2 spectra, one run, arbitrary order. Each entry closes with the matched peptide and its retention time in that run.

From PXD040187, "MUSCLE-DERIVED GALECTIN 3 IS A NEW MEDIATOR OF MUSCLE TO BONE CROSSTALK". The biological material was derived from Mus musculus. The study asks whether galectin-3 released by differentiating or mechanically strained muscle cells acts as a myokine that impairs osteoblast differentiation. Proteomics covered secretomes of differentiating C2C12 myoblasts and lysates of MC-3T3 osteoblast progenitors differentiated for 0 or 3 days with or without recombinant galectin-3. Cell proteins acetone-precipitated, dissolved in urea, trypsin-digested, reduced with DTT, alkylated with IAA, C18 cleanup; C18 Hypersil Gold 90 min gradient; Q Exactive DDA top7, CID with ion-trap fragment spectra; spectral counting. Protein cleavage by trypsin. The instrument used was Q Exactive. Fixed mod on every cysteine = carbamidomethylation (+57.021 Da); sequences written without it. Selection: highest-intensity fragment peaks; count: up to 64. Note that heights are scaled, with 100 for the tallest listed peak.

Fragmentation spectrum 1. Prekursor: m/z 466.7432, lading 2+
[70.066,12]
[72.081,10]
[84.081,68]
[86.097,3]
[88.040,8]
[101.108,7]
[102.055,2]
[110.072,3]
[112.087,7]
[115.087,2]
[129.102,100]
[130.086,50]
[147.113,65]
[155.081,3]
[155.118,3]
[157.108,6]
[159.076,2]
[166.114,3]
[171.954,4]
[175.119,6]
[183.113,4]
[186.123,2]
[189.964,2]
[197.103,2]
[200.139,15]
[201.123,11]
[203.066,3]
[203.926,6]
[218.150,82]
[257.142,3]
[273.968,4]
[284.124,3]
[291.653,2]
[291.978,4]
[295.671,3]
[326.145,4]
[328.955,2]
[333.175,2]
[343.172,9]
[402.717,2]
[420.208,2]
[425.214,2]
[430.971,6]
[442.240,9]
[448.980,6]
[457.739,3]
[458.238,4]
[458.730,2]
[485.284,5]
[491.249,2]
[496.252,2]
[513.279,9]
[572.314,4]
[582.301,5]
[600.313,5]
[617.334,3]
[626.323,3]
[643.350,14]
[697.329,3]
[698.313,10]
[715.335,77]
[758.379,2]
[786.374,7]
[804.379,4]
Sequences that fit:
1. RGEVASDAK (99%)
Explained peaks: 147.113 -> y1; 218.150 -> y2; 333.175 -> y3; 420.208 -> y4; 491.249 -> y5; 343.172 -> b3; 442.240 -> b4; 513.279 -> b5; 257.142 -> b5 2+; 600.313 -> b6; 715.335 -> b7; 786.374 -> b8; 129.102 -> y1-H2O; 130.086 -> y1-NH3; 200.139 -> y2-H2O; 201.123 -> y2-NH3; 197.103 -> b2-NH3; 326.145 -> b3-NH3; 425.214 -> b4-NH3; 496.252 -> b5-NH3; 582.301 -> b6-H2O; 291.653 -> b6-H2O 2+; 697.329 -> b7-H2O; 698.313 -> b7-NH3; 485.284 -> a5; 572.314 -> a6; 758.379 -> a8; 457.739 -> p-H2O 2+; 159.076 -> AS internal; 203.066 -> SD internal; 72.081 -> imm V; 84.081 -> imm K-NH3; 88.040 -> imm D; 101.108 -> imm K; 102.055 -> imm E; 112.087 -> imm R-NH3
Elution time: 1.4 minutes

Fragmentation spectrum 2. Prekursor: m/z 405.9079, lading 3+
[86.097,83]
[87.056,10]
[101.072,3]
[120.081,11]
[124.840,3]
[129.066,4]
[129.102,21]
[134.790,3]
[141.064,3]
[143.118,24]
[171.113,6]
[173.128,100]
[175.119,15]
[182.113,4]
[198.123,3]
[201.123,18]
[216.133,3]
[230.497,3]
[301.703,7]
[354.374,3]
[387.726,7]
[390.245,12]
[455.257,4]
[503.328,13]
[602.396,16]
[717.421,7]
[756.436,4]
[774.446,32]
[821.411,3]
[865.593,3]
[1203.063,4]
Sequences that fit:
1. SLAGIGDVLSKR (99%)
Explained peaks: 175.119 -> y1; 390.245 -> y3; 503.328 -> y4; 602.396 -> y5; 301.703 -> y5 2+; 717.421 -> y6; 774.446 -> y7; 387.726 -> y7 2+; 201.123 -> b2; 756.436 -> y7-H2O; 173.128 -> a2; 101.072 -> AG-CO internal; 129.066 -> AG internal; 143.118 -> GI-CO internal; 171.113 -> GI internal; 198.123 -> SK-H2O internal; 216.133 -> SK internal; 86.097 -> imm L/I
Elution time: 49.2 minutes